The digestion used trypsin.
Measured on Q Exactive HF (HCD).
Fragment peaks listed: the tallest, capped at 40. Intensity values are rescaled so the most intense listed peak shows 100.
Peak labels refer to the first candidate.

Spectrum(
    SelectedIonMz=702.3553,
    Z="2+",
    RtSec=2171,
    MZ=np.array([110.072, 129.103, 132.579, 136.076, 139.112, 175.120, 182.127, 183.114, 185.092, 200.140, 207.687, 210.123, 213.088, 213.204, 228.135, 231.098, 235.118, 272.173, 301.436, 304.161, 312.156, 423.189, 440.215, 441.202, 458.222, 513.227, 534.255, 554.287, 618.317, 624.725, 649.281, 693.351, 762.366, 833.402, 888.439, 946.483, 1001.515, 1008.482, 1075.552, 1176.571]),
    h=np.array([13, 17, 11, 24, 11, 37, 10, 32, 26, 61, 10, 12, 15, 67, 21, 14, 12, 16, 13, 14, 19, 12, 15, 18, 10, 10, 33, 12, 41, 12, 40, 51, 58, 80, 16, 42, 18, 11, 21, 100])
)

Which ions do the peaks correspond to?
mz,ion
175.120,y1 +R
304.161,y2 +E
534.255,y4 +TE
649.281,y5 +D
762.366,y6 +I
833.402,y7 +A
946.483,y8 +L
1176.571,y10 +TE
228.135,b2 +QV
458.222,b4 +TE
210.123,b2-H2O
312.156,b3-NH3
440.215,b4-H2O
441.202,b4-NH3
554.287,b5-NH3
200.140,a2
693.351,parent-H2O²⁺
213.088,int(TE-H2O)
231.098,int(TE)

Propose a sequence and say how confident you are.
QVTELAIDTEER
Confidence: almost certain